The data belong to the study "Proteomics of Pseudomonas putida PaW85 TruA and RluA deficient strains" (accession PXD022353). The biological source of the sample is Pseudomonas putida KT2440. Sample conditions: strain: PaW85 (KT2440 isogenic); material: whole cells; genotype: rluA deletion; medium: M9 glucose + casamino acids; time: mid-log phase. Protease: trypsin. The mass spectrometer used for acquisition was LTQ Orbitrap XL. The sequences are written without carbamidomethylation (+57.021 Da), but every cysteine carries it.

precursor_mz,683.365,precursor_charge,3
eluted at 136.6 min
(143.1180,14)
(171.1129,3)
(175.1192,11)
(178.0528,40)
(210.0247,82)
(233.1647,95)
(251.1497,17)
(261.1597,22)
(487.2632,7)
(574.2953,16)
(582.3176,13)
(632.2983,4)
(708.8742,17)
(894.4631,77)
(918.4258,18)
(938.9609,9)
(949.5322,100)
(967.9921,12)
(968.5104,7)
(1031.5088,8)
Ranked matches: {"LFGGGSLGVTKLTQDSPGASR": "90%"}
Mods: none
Molecular formula: C88H146N26O30
Intensity explained: 53%
Backbone bonds with an ion: 8 of 20
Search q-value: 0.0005
Source protein: Outer membrane protein H1 (oprH, Q88NM2)
Protein positions: 115-135
Observed mass: 2047.073 Da
Stretches of unproven order: G3-L7, G8-K11, T13-D15, P17-S20
Peak identities: 233.1647 a(2), 894.4631 y(19)(2+), 261.1597 b(2), 918.4258 y(9), 708.8742 y(14)(2+), 574.2953 y(6), 143.1180 internal LG-CO, 967.9921 y(20)(2+), 175.1192 y(1), 1031.5088 y(10), 487.2632 y(5), 171.1129 internal LG